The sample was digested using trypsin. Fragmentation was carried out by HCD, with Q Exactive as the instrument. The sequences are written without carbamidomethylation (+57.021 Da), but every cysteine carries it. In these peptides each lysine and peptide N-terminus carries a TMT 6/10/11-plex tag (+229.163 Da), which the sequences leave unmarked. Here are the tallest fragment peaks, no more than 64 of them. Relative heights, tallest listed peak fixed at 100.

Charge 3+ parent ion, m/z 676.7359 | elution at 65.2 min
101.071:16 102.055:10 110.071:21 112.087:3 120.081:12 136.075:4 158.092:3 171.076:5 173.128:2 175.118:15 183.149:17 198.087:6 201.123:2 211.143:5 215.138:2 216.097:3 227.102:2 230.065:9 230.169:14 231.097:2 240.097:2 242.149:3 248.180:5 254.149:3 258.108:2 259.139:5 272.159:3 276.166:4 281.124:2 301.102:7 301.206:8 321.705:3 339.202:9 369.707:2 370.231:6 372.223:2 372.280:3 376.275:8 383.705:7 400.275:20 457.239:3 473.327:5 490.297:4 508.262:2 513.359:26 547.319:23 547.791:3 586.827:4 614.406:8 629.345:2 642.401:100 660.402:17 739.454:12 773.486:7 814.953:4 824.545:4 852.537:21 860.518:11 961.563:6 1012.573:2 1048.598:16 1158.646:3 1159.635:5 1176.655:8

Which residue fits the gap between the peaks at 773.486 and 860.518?
With a residue mass of 87.032, serine (S) matches the gap of 87.032.

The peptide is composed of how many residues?
It has 17 residues.

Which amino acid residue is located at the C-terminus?
R = arginine.

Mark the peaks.
101.071 imm. Q, 102.055 imm. E, 112.087 imm. R-NH3, 158.092 y1-NH3, 173.128 internal-SL-CO, 175.118 y1, 183.149 internal-PI-CO, 198.087 internal-QS-H2O, 201.123 internal-SL, 211.143 internal-PI, 215.138 internal-TL, 216.097 internal-QS, 227.102 internal-EP, 230.169 whole tag, 242.149 internal-IQ, 254.149 internal-IGT-H2O, 259.139 y2-NH3, 272.159 internal-IGT, 276.166 y2, 301.206 b1, 339.202 internal-PIQ, 372.223 y3-NH3, 372.280 a2, 400.275 b2, 490.297 y4, 513.359 b3, 547.319 y5, 614.406 a4, 642.401 b4, 660.402 y6, 739.454 b5, 773.486 y7, 824.545 a6, 852.537 b6, 860.518 y8, 961.563 y9, 1048.598 y10, 1158.646 y11-H2O, 1159.635 y11-NH3, 1176.655 y11

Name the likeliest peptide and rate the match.
AVLEPIQSTSLIGTLTR [0.99]

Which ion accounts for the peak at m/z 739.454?
Peak at m/z 739.454, assigned b5: the first 5 residues (AVLEP), charge 1+.

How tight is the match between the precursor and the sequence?
Since the calculated m/z is 676.7349, the error works out to +1.4 ppm.

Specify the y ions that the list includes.
y1, y2, y4, y5, y6, y7, y8, y9, y10 and y11.